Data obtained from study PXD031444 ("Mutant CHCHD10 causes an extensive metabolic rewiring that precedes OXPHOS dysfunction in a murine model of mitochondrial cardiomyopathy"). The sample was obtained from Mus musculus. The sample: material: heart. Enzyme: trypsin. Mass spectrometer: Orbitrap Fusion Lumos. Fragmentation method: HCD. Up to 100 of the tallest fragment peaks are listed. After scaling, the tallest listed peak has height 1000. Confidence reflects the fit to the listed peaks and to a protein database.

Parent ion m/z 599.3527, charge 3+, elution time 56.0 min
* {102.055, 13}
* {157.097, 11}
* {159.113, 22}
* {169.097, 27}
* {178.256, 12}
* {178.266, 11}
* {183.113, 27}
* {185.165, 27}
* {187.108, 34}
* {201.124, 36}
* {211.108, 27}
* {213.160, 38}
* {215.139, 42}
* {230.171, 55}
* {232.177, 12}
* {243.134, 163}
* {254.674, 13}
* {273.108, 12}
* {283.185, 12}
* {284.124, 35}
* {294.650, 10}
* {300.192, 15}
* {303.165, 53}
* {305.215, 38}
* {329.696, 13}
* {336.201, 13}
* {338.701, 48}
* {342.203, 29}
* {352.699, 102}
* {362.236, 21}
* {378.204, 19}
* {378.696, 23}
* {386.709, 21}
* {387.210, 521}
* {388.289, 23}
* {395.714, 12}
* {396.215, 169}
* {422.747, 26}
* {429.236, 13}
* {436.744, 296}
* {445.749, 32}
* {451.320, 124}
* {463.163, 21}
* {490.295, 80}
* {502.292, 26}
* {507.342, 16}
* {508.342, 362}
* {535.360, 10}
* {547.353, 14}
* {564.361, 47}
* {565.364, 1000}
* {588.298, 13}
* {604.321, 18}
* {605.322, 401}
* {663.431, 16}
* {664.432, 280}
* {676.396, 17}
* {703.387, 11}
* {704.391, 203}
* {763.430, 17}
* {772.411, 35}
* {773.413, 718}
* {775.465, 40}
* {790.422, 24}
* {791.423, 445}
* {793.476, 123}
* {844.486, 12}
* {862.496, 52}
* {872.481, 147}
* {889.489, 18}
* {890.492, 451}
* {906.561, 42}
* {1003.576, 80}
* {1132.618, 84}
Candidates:
1) [TMTpro]-GQDVSVLEVGGK[TMTpro], 99%
PTMs: a TMTpro tag on the N-terminus and a TMTpro tag on K12 | Molecular formula: C66[13C]14H136N16[15N]4O25 | Monoisotopic mass: 1795.0337 Da | Precursor error: +1.5 ppm | Explained intensity: 74% | Backbone bonds with an ion: 11 of 11 | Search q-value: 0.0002 | Protein match: Myomesin 2 (Myom2, Q14BI5) | Protein positions: 1207-1218 | Species: Mus musculus
Labelled peaks:
| m/z | ion |
|---|---|
| 102.06 | imm. E |
| 157.10 | int(VG) |
| 159.11 | int(VS-CO) |
| 169.10 | int(VS-H2O) |
| 185.17 | int(VL-CO) |
| 187.11 | int(VS) |
| 213.16 | int(VL) |
| 215.14 | int(LE-CO) |
| 243.13 | int(LE) |
| 254.67 | y2 2+ |
| 283.19 | y3 2+ |
| 300.19 | int(SVL) |
| 305.22 | tag ion |
| 342.20 | int(VLE) |
| 362.24 | b1 |
| 429.24 | int(SVLE) |
| 451.32 | y1 |
| 490.30 | b2 |
| 508.34 | y2 |
| 547.35 | y3-H2O |
| 565.36 | y3 |
| 588.30 | b3-NH3 |
| 605.32 | b3 |
| 664.43 | y4 |
| 676.40 | a4 |
| 704.39 | b4 |
| 763.43 | a5 |
| 773.41 | b5-H2O |
| 775.47 | y5-H2O |
| 791.42 | b5 |
| 793.48 | y5 |
| 862.50 | a6 |
| 872.48 | b6-H2O |
| 890.49 | b6 |
| 906.56 | y6 |
| 1003.58 | b7 |
| 1132.62 | b8 |